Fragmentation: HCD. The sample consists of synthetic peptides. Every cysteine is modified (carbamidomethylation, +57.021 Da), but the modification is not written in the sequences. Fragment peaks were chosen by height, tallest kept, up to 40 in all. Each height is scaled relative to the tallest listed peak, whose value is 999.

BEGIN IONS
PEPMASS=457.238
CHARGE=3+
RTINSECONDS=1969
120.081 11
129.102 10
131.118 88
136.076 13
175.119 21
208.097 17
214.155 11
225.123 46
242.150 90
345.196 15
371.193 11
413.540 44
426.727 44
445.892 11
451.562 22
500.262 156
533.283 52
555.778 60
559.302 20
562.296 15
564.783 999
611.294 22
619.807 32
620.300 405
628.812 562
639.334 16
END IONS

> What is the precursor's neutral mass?
Neutral mass: 1368.692 Da; formula: (m/z − 1.00728) × 3.

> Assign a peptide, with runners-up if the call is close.
1. LQEFYRPFNR (confident, 99%)

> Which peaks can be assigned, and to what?
120.081: imm F | 136.076: imm Y | 175.119: y_1 | 214.155: a_2 | 225.123: b_2-NH3 | 242.150: b_2 | 345.196: y_5++ | 371.193: b_3 | 426.727: y_6++ | 451.562: precursor-NH3+++ | 500.262: y_7++ | 533.283: y_4 | 555.778: y_8-H2O++ | 564.783: y_8++ | 619.807: y_9-H2O++ | 620.300: y_9-NH3++ | 628.812: y_9++